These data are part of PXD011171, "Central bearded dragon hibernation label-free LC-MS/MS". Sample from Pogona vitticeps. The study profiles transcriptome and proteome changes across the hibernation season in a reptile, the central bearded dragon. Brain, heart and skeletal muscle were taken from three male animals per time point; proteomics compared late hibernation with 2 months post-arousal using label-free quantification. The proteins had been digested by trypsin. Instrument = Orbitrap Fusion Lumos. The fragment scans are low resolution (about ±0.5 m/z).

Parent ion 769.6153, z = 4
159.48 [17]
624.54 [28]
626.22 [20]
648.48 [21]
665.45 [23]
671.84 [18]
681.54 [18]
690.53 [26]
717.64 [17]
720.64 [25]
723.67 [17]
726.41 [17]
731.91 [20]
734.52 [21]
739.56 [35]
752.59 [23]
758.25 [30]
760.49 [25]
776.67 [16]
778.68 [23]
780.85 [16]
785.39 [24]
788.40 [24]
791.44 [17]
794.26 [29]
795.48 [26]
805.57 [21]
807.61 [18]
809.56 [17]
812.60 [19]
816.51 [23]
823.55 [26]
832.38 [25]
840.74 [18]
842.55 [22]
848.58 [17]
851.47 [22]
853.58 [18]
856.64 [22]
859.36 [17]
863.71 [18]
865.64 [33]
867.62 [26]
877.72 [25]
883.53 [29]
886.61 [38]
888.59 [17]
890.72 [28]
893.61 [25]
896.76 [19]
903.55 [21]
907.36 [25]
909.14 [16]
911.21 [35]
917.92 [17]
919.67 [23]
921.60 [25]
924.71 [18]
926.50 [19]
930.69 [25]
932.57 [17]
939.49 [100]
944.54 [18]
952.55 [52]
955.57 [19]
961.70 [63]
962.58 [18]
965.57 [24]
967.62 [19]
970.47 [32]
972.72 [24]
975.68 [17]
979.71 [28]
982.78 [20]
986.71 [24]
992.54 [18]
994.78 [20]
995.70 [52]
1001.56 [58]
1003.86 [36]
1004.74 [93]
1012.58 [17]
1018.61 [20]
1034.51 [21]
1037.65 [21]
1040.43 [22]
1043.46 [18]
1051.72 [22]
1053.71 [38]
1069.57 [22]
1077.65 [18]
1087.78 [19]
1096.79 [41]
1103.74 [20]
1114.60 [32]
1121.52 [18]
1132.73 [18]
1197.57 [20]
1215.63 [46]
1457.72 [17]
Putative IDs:
#1 QKYGGMFASVEGAYENKTIDFDAYSVGK - almost certain
Modifications: none | Chemical formula: C138H203N33O45S | Monoisotopic mass: 3074.4332 Da | Intensity explained: 26% | Backbone bonds with an ion: 15 of 27 | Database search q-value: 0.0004 | From protein: Dihydropyrimidinase-related protein 1 isoform X1 (CRMP1, A0ABM5GHC8) | Order taken from the database: Q1-M6, A13-Y14, N16-K17, A23-K28
Labelled peaks:
939.49 → y17^2
1001.56 → y9
1215.63 → y11
1053.71 → y19^2
886.61 → y8
1003.86 → y18^2
739.56 → y7
911.21 → y16^2
970.47 → b9
1114.60 → y10
794.26 → y14^2
883.53 → b8
624.54 → y6
972.72 → b18-18^2
665.45 → b6
1069.57 → b10
812.60 → b7
1132.73 → y21^2
1457.72 → y13